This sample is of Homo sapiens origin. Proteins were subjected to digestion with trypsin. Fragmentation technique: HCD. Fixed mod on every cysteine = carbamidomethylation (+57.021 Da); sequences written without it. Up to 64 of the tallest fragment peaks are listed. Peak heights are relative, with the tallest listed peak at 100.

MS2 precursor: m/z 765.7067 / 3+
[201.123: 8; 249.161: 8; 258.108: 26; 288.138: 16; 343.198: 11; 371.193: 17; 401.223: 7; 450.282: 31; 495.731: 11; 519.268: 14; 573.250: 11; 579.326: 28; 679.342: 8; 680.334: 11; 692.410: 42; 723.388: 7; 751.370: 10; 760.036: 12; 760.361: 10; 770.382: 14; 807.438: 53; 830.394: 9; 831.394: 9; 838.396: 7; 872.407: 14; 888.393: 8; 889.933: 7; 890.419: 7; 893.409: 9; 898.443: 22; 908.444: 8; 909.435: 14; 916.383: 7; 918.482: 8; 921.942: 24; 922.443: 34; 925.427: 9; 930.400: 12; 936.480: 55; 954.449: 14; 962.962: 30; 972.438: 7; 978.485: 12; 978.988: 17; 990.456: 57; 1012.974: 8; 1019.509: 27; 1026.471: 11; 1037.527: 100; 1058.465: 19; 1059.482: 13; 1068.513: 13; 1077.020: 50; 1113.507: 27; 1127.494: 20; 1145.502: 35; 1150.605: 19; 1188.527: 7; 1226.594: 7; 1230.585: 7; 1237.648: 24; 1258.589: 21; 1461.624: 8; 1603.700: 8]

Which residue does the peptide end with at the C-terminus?
The residue is lysine (K).

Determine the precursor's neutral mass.
Multiplying (m/z − 1.00728) by 3 gives a neutral mass of 2294.098 Da.

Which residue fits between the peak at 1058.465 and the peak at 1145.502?
Gap of 87.037 observed, consistent with residue mass 87.032 for serine (S).

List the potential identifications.
(+43.01)-VDLENRCQSLTEDLEFRK, very high, 99%

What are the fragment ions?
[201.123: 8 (int. SL); 249.161: 8 (n/a); 258.108: 26 (b2+); 288.138: 16 (n/a); 343.198: 11 (a3+); 371.193: 17 (b3+); 401.223: 7 (n/a); 450.282: 31 (y3+); 495.731: 11 (n/a); 519.268: 14 (y8++); 573.250: 11 (b9++); 579.326: 28 (y4+); 679.342: 8 (n/a); 680.334: 11 (n/a); 692.410: 42 (y5+); 723.388: 7 (n/a); 751.370: 10 (n/a); 760.036: 12 (p-NH3+++); 760.361: 10 (n/a); 770.382: 14 (b6+); 807.438: 53 (y6+); 830.394: 9 (n/a); 831.394: 9 (n/a); 838.396: 7 (n/a); 872.407: 14 (n/a); 888.393: 8 (n/a); 889.933: 7 (y14-NH3++); 890.419: 7 (n/a); 893.409: 9 (n/a); 898.443: 22 (y14++); 908.444: 8 (n/a); 909.435: 14 (n/a); 916.383: 7 (n/a); 918.482: 8 (n/a); 921.942: 24 (n/a); 922.443: 34 (n/a); 925.427: 9 (n/a); 930.400: 12 (b7+); 936.480: 55 (y7+); 954.449: 14 (y15-NH3++); 962.962: 30 (y15++); 972.438: 7 (n/a); 978.485: 12 (n/a); 978.988: 17 (n/a); 990.456: 57 (n/a); 1012.974: 8 (n/a); 1019.509: 27 (y16++); 1026.471: 11 (n/a); 1037.527: 100 (y8+); 1058.465: 19 (b8+); 1059.482: 13 (n/a); 1068.513: 13 (y17-NH3++); 1077.020: 50 (y17++); 1113.507: 27 (n/a); 1127.494: 20 (b9-H2O+); 1145.502: 35 (b9+); 1150.605: 19 (y9+); 1188.527: 7 (n/a); 1226.594: 7 (n/a); 1230.585: 7 (a10+); 1237.648: 24 (y10+); 1258.589: 21 (b10+); 1461.624: 8 (n/a); 1603.700: 8 (b13+)]